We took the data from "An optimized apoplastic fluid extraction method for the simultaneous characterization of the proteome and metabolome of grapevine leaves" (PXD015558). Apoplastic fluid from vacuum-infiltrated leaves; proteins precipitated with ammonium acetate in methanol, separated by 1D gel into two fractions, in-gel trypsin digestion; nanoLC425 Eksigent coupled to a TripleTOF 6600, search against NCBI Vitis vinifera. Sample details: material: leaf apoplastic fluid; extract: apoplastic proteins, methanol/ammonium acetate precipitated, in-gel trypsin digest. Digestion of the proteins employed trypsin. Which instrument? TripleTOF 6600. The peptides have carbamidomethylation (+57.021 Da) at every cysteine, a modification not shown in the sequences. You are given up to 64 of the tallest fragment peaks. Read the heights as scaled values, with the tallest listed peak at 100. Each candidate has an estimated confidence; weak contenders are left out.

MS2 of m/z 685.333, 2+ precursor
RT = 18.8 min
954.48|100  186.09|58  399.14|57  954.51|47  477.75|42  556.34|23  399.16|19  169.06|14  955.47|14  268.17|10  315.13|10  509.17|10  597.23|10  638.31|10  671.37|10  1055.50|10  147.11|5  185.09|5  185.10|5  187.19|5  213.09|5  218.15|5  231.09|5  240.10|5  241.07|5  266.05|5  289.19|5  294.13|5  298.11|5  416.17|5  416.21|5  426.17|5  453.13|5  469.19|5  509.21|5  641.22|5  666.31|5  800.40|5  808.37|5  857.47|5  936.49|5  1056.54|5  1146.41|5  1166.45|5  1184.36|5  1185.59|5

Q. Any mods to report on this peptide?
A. The answer is no.

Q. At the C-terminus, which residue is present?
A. Residue: lysine (K).

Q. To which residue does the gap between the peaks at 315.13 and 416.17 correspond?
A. Gap of 101.04 observed, consistent with residue mass 101.05 for threonine (T).

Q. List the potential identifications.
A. GQETPGEDPAVAAK, 99%

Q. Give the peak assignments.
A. 954.48 [y10]; 186.09 [b2]; 477.75 [y10^2]; 556.34 [y6]; 399.16 [b4-NH3]; 169.06 [b2-NH3]; 268.17 [int. PAV]; 315.13 [b3]; 671.37 [y7]; 1055.50 [y11]; 147.11 [y1]; 213.09 [int. DP]; 218.15 [y2]; 231.09 [int. ET]; 289.19 [y3]; 298.11 [b3-NH3]; 416.17 [b4]; 800.40 [y8]; 857.47 [y9]; 936.49 [y10-H2O]